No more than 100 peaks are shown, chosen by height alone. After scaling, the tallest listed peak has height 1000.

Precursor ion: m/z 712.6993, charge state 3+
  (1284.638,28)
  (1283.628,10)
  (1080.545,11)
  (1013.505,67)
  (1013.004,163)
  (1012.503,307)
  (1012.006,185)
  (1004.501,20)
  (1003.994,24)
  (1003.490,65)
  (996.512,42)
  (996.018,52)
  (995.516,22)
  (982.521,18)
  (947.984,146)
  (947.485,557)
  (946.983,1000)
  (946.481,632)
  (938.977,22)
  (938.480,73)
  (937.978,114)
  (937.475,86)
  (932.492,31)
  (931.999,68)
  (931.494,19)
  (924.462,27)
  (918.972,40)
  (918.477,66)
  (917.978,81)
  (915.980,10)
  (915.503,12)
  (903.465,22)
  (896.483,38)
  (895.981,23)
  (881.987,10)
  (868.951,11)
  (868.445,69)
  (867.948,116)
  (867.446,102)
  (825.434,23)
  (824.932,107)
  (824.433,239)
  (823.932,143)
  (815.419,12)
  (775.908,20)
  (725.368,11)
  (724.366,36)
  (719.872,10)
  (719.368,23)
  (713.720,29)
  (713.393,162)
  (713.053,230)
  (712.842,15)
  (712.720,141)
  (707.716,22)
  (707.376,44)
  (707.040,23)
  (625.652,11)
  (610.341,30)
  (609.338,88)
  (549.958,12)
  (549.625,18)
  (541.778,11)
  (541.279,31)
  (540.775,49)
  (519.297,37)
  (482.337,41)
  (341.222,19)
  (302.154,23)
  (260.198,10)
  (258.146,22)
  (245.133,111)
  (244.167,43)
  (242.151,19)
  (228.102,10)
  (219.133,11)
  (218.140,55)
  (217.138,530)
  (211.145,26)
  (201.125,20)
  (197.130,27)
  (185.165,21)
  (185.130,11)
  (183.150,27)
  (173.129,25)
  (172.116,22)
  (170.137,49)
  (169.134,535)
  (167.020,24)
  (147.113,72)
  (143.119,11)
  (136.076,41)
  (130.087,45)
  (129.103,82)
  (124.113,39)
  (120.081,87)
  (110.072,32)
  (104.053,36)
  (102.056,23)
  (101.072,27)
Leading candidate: IMGTSPLQIDRAEDRSIFS, strong, 90%
Modifications: none; Molecular formula: C91H150N26O31S; Calculated monoisotopic mass: 2135.0681 Da; Error: +3.7 ppm; Intensity explained: 71%; Bonds covered: 8 of 18; Protein: Carbamoyl-phosphate synthase [ammonia], mitochondrial (CPS1, P31327); Taxon: Homo sapiens; Measured neutral mass: 2135.076 Da; Stretches of unproven order: P6-D10, R11-E13, R15-S19
Peak identities: y(5) (609.338) | y(6) (724.366) | y(9) (1080.545) | y(9)^2 (540.775) | y(14)^2 (823.932) | y(15)^2 (867.446) | y(16)^2 (917.978) | y(17)^2 (946.481) | y(18)^2 (1012.006) | b(2) (245.133) | b(3) (302.154) | y(14)-NH3^2 (815.419) | y(17)-H2O^2 (937.475) | y(17)-NH3^2 (937.978) | y(18)-NH3^2 (1003.490) | a(2) (217.138) | internal-SI-CO (173.129) | internal-PL-CO (183.150) | internal-SI (201.125) | internal-PL (211.145) | internal-LQ (242.151) | immonium Q (101.072) | immonium E (102.056) | immonium M (104.053) | immonium F (120.081) | a(2) 13C (218.140) | y(9)^2 13C (541.279) | y(9)^2 13C2 (541.778) | y(5) 13C (610.341) | y(6) 13C (725.368) | y(14)^2 13C (824.433) | y(14)^2 13C2 (824.932) | y(14)^2 13C3 (825.434) | y(15)^2 13C (867.948) | y(15)^2 13C2 (868.445) | y(15)^2 13C3 (868.951) | y(16)^2 13C (918.477) | y(16)^2 13C2 (918.972) | y(17)-NH3^2 13C (938.480) | y(17)-NH3^2 13C2 (938.977) | y(17)^2 13C (946.983) | y(17)^2 13C2 (947.485) | y(17)^2 13C3 (947.984) | y(18)-NH3^2 13C (1003.994) | y(18)-NH3^2 13C2 (1004.501) | y(18)^2 13C (1012.503) | y(18)^2 13C2 (1013.004) | y(18)^2 13C3 (1013.505)

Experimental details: Organism: Homo sapiens. Experimental condition: method: Q Exactive, LC-MS/MS. Note that fragmentation was by HCD.